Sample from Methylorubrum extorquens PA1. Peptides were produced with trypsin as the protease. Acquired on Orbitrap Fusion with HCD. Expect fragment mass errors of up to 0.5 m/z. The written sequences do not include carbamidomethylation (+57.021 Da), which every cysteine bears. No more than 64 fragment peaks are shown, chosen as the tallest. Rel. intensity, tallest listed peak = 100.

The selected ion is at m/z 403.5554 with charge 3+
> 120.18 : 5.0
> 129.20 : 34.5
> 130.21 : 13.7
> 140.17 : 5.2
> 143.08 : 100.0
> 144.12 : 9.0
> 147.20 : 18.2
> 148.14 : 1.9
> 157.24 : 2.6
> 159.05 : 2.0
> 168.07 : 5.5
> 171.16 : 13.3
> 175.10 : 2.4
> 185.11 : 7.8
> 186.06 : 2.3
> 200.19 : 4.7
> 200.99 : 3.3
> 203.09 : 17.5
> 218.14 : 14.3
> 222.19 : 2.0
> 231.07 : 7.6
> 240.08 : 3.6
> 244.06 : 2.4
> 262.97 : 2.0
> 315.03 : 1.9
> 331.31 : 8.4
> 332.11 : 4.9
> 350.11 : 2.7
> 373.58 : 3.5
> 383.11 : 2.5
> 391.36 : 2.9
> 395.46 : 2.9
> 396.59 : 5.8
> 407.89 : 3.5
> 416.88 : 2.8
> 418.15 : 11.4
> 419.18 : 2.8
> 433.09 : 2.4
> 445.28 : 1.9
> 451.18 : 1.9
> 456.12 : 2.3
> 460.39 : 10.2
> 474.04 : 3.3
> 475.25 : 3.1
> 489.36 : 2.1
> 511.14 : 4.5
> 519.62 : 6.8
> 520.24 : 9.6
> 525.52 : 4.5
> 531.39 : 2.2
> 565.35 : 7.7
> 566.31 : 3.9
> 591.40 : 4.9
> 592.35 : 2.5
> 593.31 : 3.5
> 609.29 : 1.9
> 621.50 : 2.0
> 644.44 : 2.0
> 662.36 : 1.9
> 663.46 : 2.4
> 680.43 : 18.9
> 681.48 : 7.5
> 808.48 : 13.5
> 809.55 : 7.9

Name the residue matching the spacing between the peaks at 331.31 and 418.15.
The observed gap, 86.84, agrees with the residue mass of serine (S), 87.03.

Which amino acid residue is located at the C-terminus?
Residue: lysine (K).

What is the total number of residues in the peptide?
It has 11 residues.

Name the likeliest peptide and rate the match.
* GITEKDFSLAK, 99%

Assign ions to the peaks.
y1 at 147.20, y2 at 218.14, y3 at 331.31, y4 at 418.15, y5 at 565.35, y6 at 680.43, y7 at 808.48, y9++ at 520.24, b2 at 171.16, b6 at 644.44, y1-H2O at 129.20, y2-H2O at 200.19, y8-H2O++ at 460.39, a2 at 143.08, immonium F at 120.18, y4 isotope at 419.18, y6 isotope at 681.48, y7 isotope at 809.55

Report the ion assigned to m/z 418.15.
For m/z 418.15, the assignment is y4: the last 4 residues (SLAK), charge 1+.